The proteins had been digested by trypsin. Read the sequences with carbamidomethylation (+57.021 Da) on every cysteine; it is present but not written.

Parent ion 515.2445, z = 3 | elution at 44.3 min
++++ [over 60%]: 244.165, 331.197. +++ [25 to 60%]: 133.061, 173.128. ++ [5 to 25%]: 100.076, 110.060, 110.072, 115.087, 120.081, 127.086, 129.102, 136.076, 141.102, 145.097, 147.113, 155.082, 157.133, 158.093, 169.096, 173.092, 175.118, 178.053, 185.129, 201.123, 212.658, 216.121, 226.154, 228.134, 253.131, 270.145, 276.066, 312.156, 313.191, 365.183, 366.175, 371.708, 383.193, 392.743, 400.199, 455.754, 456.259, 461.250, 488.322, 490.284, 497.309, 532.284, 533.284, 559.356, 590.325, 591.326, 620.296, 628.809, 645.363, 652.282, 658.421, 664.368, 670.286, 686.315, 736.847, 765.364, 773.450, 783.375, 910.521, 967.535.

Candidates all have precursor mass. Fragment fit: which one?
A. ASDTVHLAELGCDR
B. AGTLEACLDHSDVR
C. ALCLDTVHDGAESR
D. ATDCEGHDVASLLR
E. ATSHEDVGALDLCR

It is D, ATDCEGHDVASLLR. The counts of b and y ions that match are 2 for A, 2 for B, 3 for C, 12 for D and 4 for E.

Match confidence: 99%
Annotation:
110.072  imm(H)
145.097  a2
155.082  b2-H2O
158.093  y1-NH3
173.092  b2
175.118  y1
455.754  y8²⁺
456.259  y8²⁺ iso1
488.322  y4
559.356  y5
620.296  y11-NH3²⁺
628.809  y11²⁺
658.421  y6
686.315  y12²⁺
736.847  y13²⁺
773.450  y7
910.521  y8
967.535  y9